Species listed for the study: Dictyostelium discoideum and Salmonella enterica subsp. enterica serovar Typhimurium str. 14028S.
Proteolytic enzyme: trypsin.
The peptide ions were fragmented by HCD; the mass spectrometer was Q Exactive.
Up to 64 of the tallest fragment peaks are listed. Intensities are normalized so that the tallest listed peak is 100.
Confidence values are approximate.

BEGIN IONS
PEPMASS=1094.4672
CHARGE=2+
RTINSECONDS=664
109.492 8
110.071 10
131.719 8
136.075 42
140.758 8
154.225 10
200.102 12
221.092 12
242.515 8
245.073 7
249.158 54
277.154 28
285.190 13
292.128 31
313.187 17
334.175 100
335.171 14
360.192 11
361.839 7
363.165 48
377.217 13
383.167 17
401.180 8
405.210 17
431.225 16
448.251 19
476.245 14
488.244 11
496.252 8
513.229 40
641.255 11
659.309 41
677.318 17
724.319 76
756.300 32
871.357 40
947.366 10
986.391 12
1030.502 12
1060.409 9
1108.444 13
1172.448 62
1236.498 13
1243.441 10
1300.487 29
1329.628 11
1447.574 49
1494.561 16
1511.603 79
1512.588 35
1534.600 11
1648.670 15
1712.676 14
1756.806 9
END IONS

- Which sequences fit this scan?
  LYGAAGGSPNGAGEDM[+15.9949]PNHDEL (high, 99%)

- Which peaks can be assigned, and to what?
  513.23 → y4+
724.32 → y6+
871.36 → y7+
986.39 → y8+
1172.45 → y10+
1300.49 → y12+
1511.60 → y14+
756.30 → y14++
1712.68 → y17+
277.15 → b2+
334.18 → b3+
405.21 → b4+
476.25 → b5+
677.32 → b8+
1108.44 → y10-CH4SO+
1494.56 → y14-NH3+
1648.67 → y17-CH4SO+
659.31 → b8-H2O+
1447.57 → b16-NH3+
249.16 → a2+
377.22 → a4+
448.25 → a5+
200.10 → GAA internal
221.09 → YG internal
292.13 → YGA internal
363.17 → YGAA internal
110.07 → H immonium
136.08 → Y immonium

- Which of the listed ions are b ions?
  b2, b3, b4, b5 and b8.